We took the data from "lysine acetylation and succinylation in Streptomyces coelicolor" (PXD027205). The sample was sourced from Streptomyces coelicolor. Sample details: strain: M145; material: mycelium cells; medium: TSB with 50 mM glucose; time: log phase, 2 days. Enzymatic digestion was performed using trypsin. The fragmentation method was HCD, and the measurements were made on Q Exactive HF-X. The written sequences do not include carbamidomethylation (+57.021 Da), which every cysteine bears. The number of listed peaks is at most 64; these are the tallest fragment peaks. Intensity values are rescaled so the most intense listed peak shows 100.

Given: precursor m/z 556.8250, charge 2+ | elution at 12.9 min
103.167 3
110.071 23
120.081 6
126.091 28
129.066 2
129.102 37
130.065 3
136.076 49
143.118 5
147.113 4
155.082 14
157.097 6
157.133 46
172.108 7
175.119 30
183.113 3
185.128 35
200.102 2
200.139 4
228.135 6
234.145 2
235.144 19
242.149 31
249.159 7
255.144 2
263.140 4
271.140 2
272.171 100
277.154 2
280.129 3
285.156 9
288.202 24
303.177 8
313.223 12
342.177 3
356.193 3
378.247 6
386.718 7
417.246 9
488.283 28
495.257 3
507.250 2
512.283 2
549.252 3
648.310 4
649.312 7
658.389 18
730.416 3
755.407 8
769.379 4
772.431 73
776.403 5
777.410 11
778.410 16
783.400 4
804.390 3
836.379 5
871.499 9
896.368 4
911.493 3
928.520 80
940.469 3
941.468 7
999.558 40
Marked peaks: 175.12 = y1 | 288.20 = y2 | 417.25 = y3 | 488.28 = y4 | 658.39 = y5 | 772.43 = y6 | 386.72 = y6^2 | 871.50 = y7 | 928.52 = y8 | 999.56 = y9 | 185.13 = b2 | 242.15 = b3 | 755.41 = y6-17 | 911.49 = y8-17 | 157.13 = a2 | 129.07 = int AG | 129.10 = int GV-28 | 157.10 = int GV | 228.14 = int AGV | 271.14 = int GVN | 285.16 = int NK[+42.0106] | 342.18 = int AGVN | 356.19 = int NK[+42.0106]A | 126.09 = imm K(ac)-17 | 143.12 = imm K(ac)
Sequence: IAGVNK[+42.0106]AEIR
Match probability: 99%
Modifications: acetylation on K6; Theoretical neutral mass: 1111.6350 Da; Mass error: +0.4 ppm; Cleavages seen: 9 of 9; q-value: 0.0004; Neutral mass: 1111.635 Da; Stretches of unproven order: none